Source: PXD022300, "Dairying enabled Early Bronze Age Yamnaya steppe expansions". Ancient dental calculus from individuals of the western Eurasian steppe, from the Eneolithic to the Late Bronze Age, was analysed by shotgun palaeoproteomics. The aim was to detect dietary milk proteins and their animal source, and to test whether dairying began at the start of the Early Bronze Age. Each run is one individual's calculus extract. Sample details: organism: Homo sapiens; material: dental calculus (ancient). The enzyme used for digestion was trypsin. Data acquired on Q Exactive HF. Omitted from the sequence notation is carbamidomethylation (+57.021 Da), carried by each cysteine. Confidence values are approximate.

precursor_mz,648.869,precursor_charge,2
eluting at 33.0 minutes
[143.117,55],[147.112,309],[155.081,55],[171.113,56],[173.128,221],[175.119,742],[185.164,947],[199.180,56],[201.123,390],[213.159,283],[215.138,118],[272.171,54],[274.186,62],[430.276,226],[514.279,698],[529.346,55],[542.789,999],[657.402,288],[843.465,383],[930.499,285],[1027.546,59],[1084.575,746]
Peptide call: LVGPSGEQVGVVR
Estimated confidence: very high, 99%
PTMs: none
Molecular formula: C56H97N17O18
Matched intensity: 82%
Cleavages seen: 9 of 12
Residues whose order the peaks leave open: L1-V2, G6-E7, G10-V11
What each peak is: y(1) +R = 175.119, y(2) +V = 274.186, y(4) +GV = 430.276, y(5) +V = 529.346, y(6) +Q = 657.402, y(8) +GE = 843.465, y(9) +S = 930.499, y(10) +P = 1027.546, y(10)^2 = 514.279, y(11) +G = 1084.575, y(11)^2 = 542.789, b(2) +LV = 213.159, a(2) = 185.164, int. GP = 155.081